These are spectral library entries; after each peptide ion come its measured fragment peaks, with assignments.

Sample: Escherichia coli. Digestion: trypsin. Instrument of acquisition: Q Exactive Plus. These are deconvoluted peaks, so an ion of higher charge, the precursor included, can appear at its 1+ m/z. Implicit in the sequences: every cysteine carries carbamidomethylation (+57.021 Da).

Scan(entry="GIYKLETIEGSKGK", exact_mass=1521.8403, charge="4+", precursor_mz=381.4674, peaks=[(143.118, 100, "a2"), (390.213, 77), (129.102, 65, "y1-H2O"), (503.297, 43), (605.325, 42, "y6"), (476.283, 36, "y5"), (587.314, 33, "y6-H2O"), (240.097, 32), (147.113, 23, "y1"), (136.076, 22, "immonium Y"), (1352.740, 16, "y12"), (635.338, 16), (129.066, 16), (663.199, 15), (102.055, 14, "immonium E"), (130.086, 12, "y1-NH3"), (333.192, 12), (1061.583, 11, "y10"), (171.112, 11, "b2"), (159.091, 9), (819.451, 9, "y8"), (1189.680, 9, "y11"), (212.103, 9), (292.165, 8, "internal YK"), (308.160, 8), (243.135, 8, "internal LE"), (215.139, 8, "internal TI"), (728.215, 8), (260.196, 7), (361.040, 7), (261.972, 7), (614.327, 7), (374.239, 7), (617.329, 6), (204.134, 6, "y2"), (238.644, 6, "y5(2+)"), (353.180, 6), (718.406, 6, "y7"), (325.187, 5), (186.123, 5, "y2-H2O"), (702.415, 5), (187.144, 5, "internal TI-CO"), (258.108, 5), (748.421, 4), (646.175, 4), (332.229, 4, "y3"), (344.181, 4, "internal LET"), (930.488, 4, "y9-H2O"), (500.269, 4), (360.717, 4), (216.135, 4, "internal SK"), (195.076, 3), (549.153, 3), (405.249, 3, "internal IYK"), (226.118, 3), (147.076, 3), (244.108, 3), (534.291, 3, "internal YKLE"), (336.154, 3), (486.246, 3), (141.102, 2), (569.297, 2), (730.409, 2), (216.113, 2)])
Confidence: 99%

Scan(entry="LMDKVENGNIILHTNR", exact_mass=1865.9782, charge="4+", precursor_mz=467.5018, peaks=[(178.053, 100), (513.048, 76), (640.351, 63, "y5"), (527.269, 55, "y4"), (169.134, 39), (560.998, 34), (1753.906, 33, "y15"), (753.435, 31, "y6"), (1229.643, 31), (129.102, 30), (265.015, 30), (1622.861, 28, "y14"), (267.961, 27), (217.137, 26, "a2"), (1379.737, 24, "y12"), (258.028, 24), (210.026, 20), (265.961, 19), (390.210, 16, "y3"), (1507.839, 16, "y13"), (932.544, 12), (110.072, 11, "immonium H"), (256.020, 10), (631.833, 10, "y11-H2O(2+)"), (563.000, 9), (244.130, 9, "internal DK"), (226.119, 9), (143.118, 9), (640.837, 9, "y11(2+)"), (1151.626, 8, "y10"), (758.052, 8), (1736.884, 8, "y15-NH3"), (1001.467, 7, "b9"), (632.326, 7, "y11-NH3(2+)"), (134.027, 7), (362.537, 7), (369.526, 7), (249.983, 6), (104.053, 6, "immonium M"), (320.681, 6, "y5(2+)"), (175.119, 6, "y1"), (361.535, 6), (623.326, 6, "y5-NH3"), (473.091, 5), (120.081, 5), (249.951, 5), (474.238, 5, "internal MDKV"), (681.861, 4, "y12-NH3(2+)"), (757.348, 4), (256.530, 4), (519.296, 4, "y9(2+)"), (1489.812, 3, "y13-H2O"), (1134.586, 3, "y10-NH3"), (160.043, 3), (343.199, 3, "internal DKV"), (557.809, 3), (888.384, 3), (529.026, 3), (377.223, 2, "y6(2+)"), (172.072, 2, "internal NG"), (487.240, 2), (594.346, 2), (199.180, 2), (870.433, 2)])
Confidence: 99%